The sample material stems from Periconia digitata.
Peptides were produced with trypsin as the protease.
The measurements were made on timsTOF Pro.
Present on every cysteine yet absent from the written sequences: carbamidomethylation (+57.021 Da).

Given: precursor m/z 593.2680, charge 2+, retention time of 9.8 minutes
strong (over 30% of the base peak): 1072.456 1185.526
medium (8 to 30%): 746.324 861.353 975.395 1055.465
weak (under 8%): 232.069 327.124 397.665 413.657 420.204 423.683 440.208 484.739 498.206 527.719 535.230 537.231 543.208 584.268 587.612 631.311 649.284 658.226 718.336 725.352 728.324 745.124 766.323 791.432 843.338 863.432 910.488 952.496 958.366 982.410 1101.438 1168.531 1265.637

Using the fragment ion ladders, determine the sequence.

The precursor is at m/z 593.2680, its charge is 2+, and its neutral mass is 1184.521 Da.

y ladder, starting at 19.018 for water plus a proton, read from the C-terminus:
y(n) 420.204: +401.186 = a gap, not read here
y(n) 535.230: +115.026 = D
y(n) 649.284: +114.054 = N
y(n) 746.324: +97.040 = P
y(n) 861.353: +115.029 = D
y(n) 975.395: +114.042 = N
y(n) 1072.456: +97.061 = P
Spacing between the final y ion and MH+: 113.07 = L/I

b ladder, read from the N-terminal end, beginning with a proton (1.007):
b(n) 440.208: +439.201 = a gap, not read here
b(n) 766.323: +326.115 = perhaps Y + Y
b(n) 982.410: +216.087 = a gap (could be D + T, or E + S, in either order)
From: last b ion; to: whole peptide (MH+ - H2O); difference: 185.11 = a gap (could be G + K, in either order)

The steps fix LPNDPND[gap 216.087][gap 185.11], where a mass stands for residues that they leave open. L stands for leucine or isoleucine, which have the same mass.

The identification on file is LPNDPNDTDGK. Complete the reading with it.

216.087 Da is TD, whose residues add up to 216.075.
185.11 Da is GK, whose residues add up to 185.116.
Calculated mass 1184.531 Da; observed 1184.521 Da.

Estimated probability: 99%
Marked peaks: 420.204: y4 | 535.230: y5 | 649.284: y6 | 746.324: y7 | 861.353: y8 | 975.395: y9 | 1072.456: y10 | 440.208: b4 | 766.323: b7 | 982.410: b9 | 728.324: y7-H2O | 843.338: y8-H2O | 958.366: y9-NH3 | 527.719: y10-H2O++ | 584.268: precursor-H2O++ | 1185.526: precursor